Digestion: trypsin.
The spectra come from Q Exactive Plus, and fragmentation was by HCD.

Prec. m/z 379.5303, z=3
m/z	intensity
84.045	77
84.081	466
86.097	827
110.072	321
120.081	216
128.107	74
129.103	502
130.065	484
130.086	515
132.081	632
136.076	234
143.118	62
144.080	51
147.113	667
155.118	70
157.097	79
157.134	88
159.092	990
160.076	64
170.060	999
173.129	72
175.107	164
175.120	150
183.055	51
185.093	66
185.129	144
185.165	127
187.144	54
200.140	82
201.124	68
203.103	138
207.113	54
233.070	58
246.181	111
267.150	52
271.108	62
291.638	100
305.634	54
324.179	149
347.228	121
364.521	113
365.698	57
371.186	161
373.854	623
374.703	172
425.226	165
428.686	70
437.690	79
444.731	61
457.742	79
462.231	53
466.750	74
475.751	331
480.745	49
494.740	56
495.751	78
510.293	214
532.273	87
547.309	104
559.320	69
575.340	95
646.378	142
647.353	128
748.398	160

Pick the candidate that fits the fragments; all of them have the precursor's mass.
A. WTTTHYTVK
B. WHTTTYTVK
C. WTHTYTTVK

Choice A, WTTTHYTVK. Matched b and y ion counts: 10 for A, 5 for B and 5 for C.

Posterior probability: 99%
Peak assignments: 84.08 = K-NH3 immonium | 110.07 = H immonium | 129.10 = y1-H2O | 130.09 = y1-NH3 | 136.08 = Y immonium | 147.11 = y1 | 159.09 = W immonium | 173.13 = int. TV-CO | 175.11 = int. TT-CO | 185.09 = int. TT-H2O | 201.12 = int. TV | 203.10 = int. TT | 246.18 = y2 | 324.18 = y5^2 | 347.23 = y3 | 365.70 = y6-H2O^2 | 373.85 = parent-NH3^3 | 374.70 = y6^2 | 425.23 = y7^2 | 466.75 = y8-H2O^2 | 475.75 = y8^2 | 510.29 = y4 | 647.35 = y5 | 748.40 = y6